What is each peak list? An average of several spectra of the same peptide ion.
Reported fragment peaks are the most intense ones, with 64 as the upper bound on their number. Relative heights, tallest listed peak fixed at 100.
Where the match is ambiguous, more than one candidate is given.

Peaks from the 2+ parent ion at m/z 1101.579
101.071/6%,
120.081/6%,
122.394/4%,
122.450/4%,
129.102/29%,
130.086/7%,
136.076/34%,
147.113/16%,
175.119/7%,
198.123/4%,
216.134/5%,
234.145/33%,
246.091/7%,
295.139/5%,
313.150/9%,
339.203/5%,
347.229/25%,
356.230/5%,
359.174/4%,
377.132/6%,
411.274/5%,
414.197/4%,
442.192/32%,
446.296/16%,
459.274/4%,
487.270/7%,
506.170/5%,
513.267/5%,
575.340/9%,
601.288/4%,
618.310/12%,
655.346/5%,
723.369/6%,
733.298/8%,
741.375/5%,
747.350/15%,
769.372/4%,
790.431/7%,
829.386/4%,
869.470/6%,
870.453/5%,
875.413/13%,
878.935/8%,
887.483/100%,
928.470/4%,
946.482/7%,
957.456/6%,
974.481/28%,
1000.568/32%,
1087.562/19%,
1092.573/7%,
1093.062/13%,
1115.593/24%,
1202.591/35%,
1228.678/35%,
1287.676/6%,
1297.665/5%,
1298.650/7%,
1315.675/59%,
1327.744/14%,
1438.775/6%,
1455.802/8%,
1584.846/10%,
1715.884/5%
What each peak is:
147.113 y1+ +K
234.145 y2+ +S
347.229 y3+ +I
446.296 y4+ +V
575.340 y5+ +E
790.431 y7+ +SQ
887.483 y8+ +P
1000.568 y9+ +I
1115.593 y10+ +D
1228.678 y11+ +L
1327.744 y12+ +V
1455.802 y13+ +Q
1584.846 y14+ +E
1715.884 y15+ +M
356.230 b3+ +KIN
487.270 b4+ +M
618.310 b5+ +M
747.350 b6+ +E
875.413 b7+ +Q
974.481 b8+ +V
1087.562 b9+ +L
1202.591 b10+ +D
1315.675 b11+ +I
878.935 b15++
928.470 b16++ +V
129.102 y1-H2O+
130.086 y1-NH3+
216.134 y2-H2O+
869.470 y8-H2O+
870.453 y8-NH3+
1438.775 y13-NH3+
339.203 b3-NH3+
601.288 b5-NH3+
957.456 b8-NH3+
1297.665 b11-H2O+
1298.650 b11-NH3+
741.375 b13-H2O++
459.274 a4+
946.482 a8+
1287.676 a11+
1092.573 precursor-H2O++
1093.062 precursor-NH3++
246.091 internal NM
295.139 internal PSQ-H2O
313.150 internal PSQ
359.174 internal INM
377.132 internal NMM
442.192 internal PSQE
506.170 internal NMME
101.071 imm Q
Putative IDs:
* KINMMEQVLDIPSQEVISK (prob. 0.99)
Modified residues: none; Theoretical neutral mass: 2201.1436 Da; Intensity explained: 88%; From protein: Protein QmcA (qmcA, P0AA53); Location: 58-76; Stretches of unproven order: K1-N3, S13-Q14

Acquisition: The origin of the sample is Escherichia coli. Ions fragmented via HCD.